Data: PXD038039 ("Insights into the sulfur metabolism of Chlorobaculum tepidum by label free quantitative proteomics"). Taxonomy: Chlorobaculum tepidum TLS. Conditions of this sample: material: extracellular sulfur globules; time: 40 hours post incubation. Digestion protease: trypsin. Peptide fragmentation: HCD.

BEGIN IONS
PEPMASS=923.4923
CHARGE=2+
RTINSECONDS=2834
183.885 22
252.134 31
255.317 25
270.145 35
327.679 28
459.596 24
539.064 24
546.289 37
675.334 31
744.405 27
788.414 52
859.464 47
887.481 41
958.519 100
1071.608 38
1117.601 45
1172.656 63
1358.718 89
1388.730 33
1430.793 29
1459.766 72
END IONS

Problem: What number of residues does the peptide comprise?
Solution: It has 17 residues.

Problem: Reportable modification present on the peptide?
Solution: None.

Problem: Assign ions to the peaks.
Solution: 546.29 = y4 | 675.33 = y5 | 788.41 = y6 | 887.48 = y7 | 958.52 = y8 | 1071.61 = y9 | 1172.66 = y10 | 1358.72 = y12 | 1459.77 = y13 | 270.15 = b3-H2O

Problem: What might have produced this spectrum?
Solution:
  LSSVTGETLAVLELEER (prob. 99%)